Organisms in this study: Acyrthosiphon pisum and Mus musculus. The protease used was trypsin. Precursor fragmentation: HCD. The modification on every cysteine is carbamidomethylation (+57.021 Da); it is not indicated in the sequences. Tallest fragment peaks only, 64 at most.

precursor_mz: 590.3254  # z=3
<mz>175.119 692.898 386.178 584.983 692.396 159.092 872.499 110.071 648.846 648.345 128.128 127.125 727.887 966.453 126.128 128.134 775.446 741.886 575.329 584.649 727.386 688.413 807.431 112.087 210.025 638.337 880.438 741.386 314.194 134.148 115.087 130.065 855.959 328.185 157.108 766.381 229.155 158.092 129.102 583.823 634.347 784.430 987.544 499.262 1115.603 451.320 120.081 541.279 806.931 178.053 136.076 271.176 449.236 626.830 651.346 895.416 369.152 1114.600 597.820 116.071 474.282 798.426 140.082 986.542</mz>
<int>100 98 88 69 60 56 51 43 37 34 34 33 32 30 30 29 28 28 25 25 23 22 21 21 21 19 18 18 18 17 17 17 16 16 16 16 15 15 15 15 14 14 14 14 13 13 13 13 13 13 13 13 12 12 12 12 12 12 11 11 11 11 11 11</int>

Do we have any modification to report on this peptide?
The answer is no.

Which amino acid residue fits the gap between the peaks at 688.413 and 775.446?
Difference 87.033, in line with serine (S) (residue mass 87.032).

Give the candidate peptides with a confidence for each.
RNDLRQNPSITWIR
Confidence: 0.99

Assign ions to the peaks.
175.119 [y1] | 474.282 [y3] | 575.329 [y4] | 688.413 [y5] | 775.446 [y6] | 872.499 [y7] | 986.542 [y8] | 1114.600 [y9] | 692.396 [y11++] | 806.931 [y13++] | 386.178 [b3] | 499.262 [b4] | 328.185 [b5++] | 449.236 [b7++] | 541.279 [b9++] | 597.820 [b10++] | 648.345 [b11++] | 741.386 [b12++] | 157.108 [y1-H2O] | 158.092 [y1-NH3] | 271.176 [y2-NH3] | 369.152 [b3-NH3] | 638.337 [b5-NH3] | 880.438 [b7-NH3] | 584.649 [p-NH3+++] | 112.087 [Imm-R-NH3] | 159.092 [Imm-W] | 648.846 [b11++ 13C] | 692.898 [y11++ 13C] | 741.886 [b12++ 13C] | 807.431 [y13++ 13C] | 1115.603 [y9 13C]